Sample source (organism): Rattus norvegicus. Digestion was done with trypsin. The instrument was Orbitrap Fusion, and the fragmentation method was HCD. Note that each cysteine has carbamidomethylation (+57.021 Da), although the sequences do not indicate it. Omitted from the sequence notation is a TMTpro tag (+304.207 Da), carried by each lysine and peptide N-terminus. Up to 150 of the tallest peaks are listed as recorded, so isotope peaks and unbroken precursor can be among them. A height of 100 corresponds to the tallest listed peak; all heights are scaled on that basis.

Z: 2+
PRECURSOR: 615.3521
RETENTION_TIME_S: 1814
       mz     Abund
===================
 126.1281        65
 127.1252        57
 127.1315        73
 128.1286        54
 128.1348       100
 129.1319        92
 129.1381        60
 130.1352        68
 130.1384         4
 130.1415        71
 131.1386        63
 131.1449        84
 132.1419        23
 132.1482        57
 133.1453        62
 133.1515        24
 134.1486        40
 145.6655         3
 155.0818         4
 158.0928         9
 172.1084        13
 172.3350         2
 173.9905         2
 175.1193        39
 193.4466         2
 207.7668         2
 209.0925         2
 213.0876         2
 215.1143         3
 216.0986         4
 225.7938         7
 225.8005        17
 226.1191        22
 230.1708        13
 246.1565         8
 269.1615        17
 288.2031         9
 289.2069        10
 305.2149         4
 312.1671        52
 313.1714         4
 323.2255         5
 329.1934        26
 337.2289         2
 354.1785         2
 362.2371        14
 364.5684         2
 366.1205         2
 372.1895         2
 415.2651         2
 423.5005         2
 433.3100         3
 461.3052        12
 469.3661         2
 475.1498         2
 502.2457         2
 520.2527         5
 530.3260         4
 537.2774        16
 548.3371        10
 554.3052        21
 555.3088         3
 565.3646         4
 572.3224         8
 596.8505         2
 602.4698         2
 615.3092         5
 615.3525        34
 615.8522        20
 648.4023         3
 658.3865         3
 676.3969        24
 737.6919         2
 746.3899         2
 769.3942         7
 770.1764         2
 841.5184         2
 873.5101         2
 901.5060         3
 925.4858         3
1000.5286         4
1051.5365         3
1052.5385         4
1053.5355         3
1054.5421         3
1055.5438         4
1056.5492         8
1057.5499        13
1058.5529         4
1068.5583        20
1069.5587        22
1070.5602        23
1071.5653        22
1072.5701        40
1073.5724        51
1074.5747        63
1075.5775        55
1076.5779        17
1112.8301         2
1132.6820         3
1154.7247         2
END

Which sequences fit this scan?
GVSQPQPGR
Probability: 98%

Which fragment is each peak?
126.1281 [tag reporter], 127.1252 [tag reporter], 127.1315 [tag reporter], 128.1286 [tag reporter], 128.1348 [tag reporter], 129.1319 [tag reporter], 129.1381 [tag reporter], 130.1352 [tag reporter], 130.1384 [tag reporter], 130.1415 [tag reporter], 131.1386 [tag reporter], 131.1449 [tag reporter], 132.1419 [tag reporter], 132.1482 [tag reporter], 133.1453 [tag reporter], 133.1515 [tag reporter], 134.1486 [tag reporter], 158.0928 [y1-NH3], 175.1193 [y1], 215.1143 [y2-NH3], 305.2149 [whole tag], 312.1671 [y3-NH3], 313.1714 [y3-NH3 13C], 329.1934 [y3], 354.1785 [int(QPQ)], 362.2371 [b1], 433.3100 [a2], 461.3052 [b2], 530.3260 [b3-H2O], 537.2774 [y5-NH3], 548.3371 [b3], 554.3052 [y5], 555.3088 [y5 13C], 615.3525 [precursor++], 615.8522 [precursor++ 13C], 648.4023 [a4], 658.3865 [b4-H2O], 676.3969 [b4], 769.3942 [y7], 873.5101 [a6], 901.5060 [b6]

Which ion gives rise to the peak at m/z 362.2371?
That's b1 at m/z 362.2371, in other words the first residue (G), charge 1+.

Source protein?
Transgelin-2 (Tagln2, Q5XFX0), residues 41 to 49.

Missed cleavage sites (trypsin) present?
No.

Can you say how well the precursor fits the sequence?
m/z (calc) = 615.3497; error = +3.9 ppm.